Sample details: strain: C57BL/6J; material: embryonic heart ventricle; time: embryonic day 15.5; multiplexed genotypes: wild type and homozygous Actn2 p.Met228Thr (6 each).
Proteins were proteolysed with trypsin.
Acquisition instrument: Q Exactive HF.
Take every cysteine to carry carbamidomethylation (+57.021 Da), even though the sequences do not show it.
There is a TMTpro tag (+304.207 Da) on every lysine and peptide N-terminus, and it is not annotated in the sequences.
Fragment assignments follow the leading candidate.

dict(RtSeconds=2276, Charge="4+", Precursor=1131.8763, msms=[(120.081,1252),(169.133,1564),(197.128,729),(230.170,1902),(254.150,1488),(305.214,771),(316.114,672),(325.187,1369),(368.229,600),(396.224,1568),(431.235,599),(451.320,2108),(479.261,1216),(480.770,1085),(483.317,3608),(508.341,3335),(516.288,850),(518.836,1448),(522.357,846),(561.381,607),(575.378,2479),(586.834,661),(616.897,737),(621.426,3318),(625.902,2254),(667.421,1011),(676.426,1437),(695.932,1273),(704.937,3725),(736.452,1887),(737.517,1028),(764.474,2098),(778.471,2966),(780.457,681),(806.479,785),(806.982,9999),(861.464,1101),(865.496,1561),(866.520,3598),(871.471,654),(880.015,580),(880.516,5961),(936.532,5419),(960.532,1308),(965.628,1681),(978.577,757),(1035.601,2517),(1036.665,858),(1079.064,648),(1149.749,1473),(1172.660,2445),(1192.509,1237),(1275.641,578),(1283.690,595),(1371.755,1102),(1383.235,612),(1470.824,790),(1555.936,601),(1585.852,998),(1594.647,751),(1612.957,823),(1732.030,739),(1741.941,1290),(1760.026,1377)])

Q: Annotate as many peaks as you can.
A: 806.982 -> b10++, 880.516 -> b11++, 936.532 -> y6, 704.937 -> b8++, 483.317 -> b3++, 508.341 -> y2, 621.426 -> y3, 778.471 -> b9++, 1035.601 -> y7, 575.378 -> b5++, 1172.660 -> y8, 625.902 -> b6++, 451.320 -> y1, 736.452 -> y4, 965.628 -> b3, 396.224 -> int. PVGAA, 169.133 -> int. PV-CO, 865.496 -> y5, 254.150 -> int. PVG, 1149.749 -> b5, 518.836 -> b4++, 676.426 -> b7++, 1760.026 -> b11, 325.187 -> int. PVGA, 1741.941 -> y14, 695.932 -> b8-H2O++, 120.081 -> F immonium, 1371.755 -> y10, 737.517 -> b1, 667.421 -> b7-H2O++, 1585.852 -> y12, 1036.665 -> b4, 1612.957 -> b10, 1470.824 -> y11, 305.214 -> cleaved tag, 978.577 -> b13++, 1732.030 -> a11, 616.897 -> b6-H2O++, 197.128 -> int. PV, 316.114 -> int. ADE, 586.834 -> y8++, 871.471 -> y14++, 1383.235 -> y25++, 1555.936 -> b9, 1283.690 -> y9-NH3

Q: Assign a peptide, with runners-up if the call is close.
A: KLDALTTGFGFPVGAATLADEVGVDVAQHVAEDLGK (0.99)

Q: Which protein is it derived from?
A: Trifunctional enzyme subunit alpha, mitochondrial (Hadha, Q8BMS1), residues 570 to 605.

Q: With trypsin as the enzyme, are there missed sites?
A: The peptide has 1, after K1.

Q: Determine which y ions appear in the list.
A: y1, y2, y3, y4, y5, y6, y7, y8, y10, y11, y12, y14 and y25.